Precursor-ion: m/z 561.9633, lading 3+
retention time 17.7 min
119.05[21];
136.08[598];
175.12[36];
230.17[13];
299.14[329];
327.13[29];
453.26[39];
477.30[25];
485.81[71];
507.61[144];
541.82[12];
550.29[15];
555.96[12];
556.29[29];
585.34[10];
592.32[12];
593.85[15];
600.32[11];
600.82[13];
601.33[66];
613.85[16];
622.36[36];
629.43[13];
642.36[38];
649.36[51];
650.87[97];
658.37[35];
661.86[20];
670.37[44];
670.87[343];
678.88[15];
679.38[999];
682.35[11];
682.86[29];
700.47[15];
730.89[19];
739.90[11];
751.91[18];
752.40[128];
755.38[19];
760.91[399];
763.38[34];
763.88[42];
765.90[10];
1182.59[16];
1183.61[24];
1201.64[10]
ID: YYGGGSEGGRAPK[TMT6plex]R (99%)
Mods: a TMT 6/10/11-plex tag on K13 | Error: -0.6 ppm | Matched intensity: 88% | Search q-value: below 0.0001 | Taxon: Homo sapiens | Precursor neutral mass: 1682.868 Da | Order taken from the database: S6-E7, G8-R10, P12-K13
Matched peaks: 679.38 [y12^2+]; 136.08 [imm. Y]; 760.91 [y13^2+]; 670.87 [y12-17^2+]; 299.14 [a2]; 507.61 [y13^3+]; 752.40 [y13-17^2+]; 650.87 [y11^2+]; 485.81 [y7^2+]; 670.37 [y12-18^2+]; 453.26 [y12^3+]; 642.36 [y11-17^2+]; 175.12 [y1]; 622.36 [y10^2+]; 556.29 [precursor-17^3+]; 327.13 [b2]; 477.30 [y7-17^2+]; 751.91 [y13-18^2+]; 613.85 [y10-17^2+]; 700.47 [y4]; 593.85 [y9^2+]; 230.17 [cleaved tag]; 629.43 [y3]; 541.82 [y8-17^2+]; 555.96 [precursor-18^3+]; 585.34 [y9-17^2+]

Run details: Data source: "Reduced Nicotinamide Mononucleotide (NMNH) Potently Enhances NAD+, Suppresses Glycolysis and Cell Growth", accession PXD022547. The origin of the sample is Homo sapiens. Sample conditions: material: cultured cells. Digested with trypsin. The fragmentation method was HCD, and the measurements were made on Orbitrap Fusion Lumos.